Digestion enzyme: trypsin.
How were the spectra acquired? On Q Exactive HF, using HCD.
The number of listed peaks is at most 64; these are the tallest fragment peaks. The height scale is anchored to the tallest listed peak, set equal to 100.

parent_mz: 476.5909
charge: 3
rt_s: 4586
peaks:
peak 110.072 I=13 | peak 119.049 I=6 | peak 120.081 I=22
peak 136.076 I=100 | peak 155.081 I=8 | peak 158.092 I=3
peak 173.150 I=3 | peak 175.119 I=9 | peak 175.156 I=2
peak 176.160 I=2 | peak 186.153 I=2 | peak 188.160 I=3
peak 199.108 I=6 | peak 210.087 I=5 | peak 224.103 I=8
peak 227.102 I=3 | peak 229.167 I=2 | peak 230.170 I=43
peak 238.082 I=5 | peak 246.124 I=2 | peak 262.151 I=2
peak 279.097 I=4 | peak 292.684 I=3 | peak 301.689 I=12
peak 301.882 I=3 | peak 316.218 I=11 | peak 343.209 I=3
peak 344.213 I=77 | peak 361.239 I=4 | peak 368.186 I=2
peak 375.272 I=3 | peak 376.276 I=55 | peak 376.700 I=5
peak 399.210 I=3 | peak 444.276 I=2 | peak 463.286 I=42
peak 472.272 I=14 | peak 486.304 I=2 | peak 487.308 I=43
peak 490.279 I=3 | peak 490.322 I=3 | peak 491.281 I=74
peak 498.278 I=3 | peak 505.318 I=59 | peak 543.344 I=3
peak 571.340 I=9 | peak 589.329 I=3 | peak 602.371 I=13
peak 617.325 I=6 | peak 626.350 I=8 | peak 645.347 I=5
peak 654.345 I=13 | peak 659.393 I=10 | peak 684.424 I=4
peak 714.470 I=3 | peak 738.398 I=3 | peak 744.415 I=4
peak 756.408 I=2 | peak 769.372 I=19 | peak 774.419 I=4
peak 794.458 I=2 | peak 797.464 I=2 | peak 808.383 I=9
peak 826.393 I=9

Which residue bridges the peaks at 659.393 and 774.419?
The gap comes to 115.026. The residue that fits is aspartate (D), residue mass 115.027.

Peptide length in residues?
8 amino acid residues.

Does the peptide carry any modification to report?
Yes. What should be reported: a TMT 6/10/11-plex tag on the N-terminus and a TMT 6/10/11-plex tag on K8.

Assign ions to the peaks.
376.276 is y1 | 505.318 is y2 | 602.371 is y3 | 301.689 is y3++ | 659.393 is y4 | 774.419 is y5 | 344.213 is b1 | 491.281 is b2 | 654.345 is b3 | 769.372 is b4 | 826.393 is b5 | 487.308 is y2-H2O | 292.684 is y3-H2O++ | 756.408 is y5-H2O | 808.383 is b5-H2O | 316.218 is a1 | 463.286 is a2 | 626.350 is a3 | 155.081 is int. GP | 199.108 is int. PE-CO | 227.102 is int. PE | 279.097 is int. YD | 120.081 is immonium F | 136.076 is immonium Y | 230.170 is tag ion

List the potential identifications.
#1 [+229.1629]-NFYDGPEK[+229.1629] - confident, 99%

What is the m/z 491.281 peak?
Peak m/z 491.281 -> b2: the first 2 residues (NF), charge 1+.

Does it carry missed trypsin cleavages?
Missed cleavages: none.